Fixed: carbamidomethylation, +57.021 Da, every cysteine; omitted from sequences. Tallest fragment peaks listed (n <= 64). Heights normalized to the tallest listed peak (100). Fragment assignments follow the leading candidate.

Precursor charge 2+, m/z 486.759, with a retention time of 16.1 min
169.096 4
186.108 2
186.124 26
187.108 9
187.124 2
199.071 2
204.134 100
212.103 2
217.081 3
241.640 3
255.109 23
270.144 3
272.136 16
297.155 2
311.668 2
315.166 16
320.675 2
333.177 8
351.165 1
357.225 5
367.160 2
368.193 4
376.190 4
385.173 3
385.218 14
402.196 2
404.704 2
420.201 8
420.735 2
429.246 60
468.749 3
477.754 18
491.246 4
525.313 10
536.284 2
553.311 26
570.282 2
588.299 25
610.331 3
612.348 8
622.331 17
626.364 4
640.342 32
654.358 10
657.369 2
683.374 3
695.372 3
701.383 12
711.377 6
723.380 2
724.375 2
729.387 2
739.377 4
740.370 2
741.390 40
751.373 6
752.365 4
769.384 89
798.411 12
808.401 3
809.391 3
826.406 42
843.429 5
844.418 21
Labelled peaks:
ion	m/z
y2	204.134
y3	333.177
y5	491.246
y6	588.299
y7	701.383
y8++	429.246
b2	272.136
b3	385.218
b4++	241.640
b5	553.311
b6	640.342
b6++	320.675
b7	769.384
b8	826.406
y2-H2O	186.124
y2-NH3	187.108
y3-H2O	315.166
y4-H2O	402.196
y7-H2O	683.374
y8-NH3++	420.735
b2-NH3	255.109
b3-NH3	368.193
b5-NH3	536.284
b6-H2O	622.331
b6-H2O++	311.668
b7-H2O	751.373
b7-NH3	752.365
b7-H2O++	376.190
b8-H2O	808.401
b8-H2O++	404.704
a3	357.225
a5	525.313
a6	612.348
a7	741.390
a8	798.411
precursor-H2O++	477.754
int(PA)	169.096
int(SE-H2O)	199.071
int(SE)	217.081
int(PASE)	385.173
Peptide call: DRLPASEGK
Conf.: near certain, 99%
Modifications: none | Formula: C40H69N13O15 | Theoretical neutral mass: 971.5036 Da | Explained intensity: 87% | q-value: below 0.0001 | Protein: DUF2267 domain-containing protein (aq_888, O67038) | Neutral mass: 971.503 Da | Order taken from the database: none

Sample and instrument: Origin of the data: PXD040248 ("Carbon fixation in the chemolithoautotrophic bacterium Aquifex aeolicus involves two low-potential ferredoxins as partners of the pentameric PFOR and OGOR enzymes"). The origin of the sample is Aquifex aeolicus. Sample details: strain: VF5; material: cells; medium: SME mineral medium with thiosulfate under H2/CO2; time: late exponential phase; extract: total protein extract (5% SDS), S-Trap digestion. Cleaved with trypsin. Tandem mass spectra were obtained on Q Exactive by means of HCD fragmentation.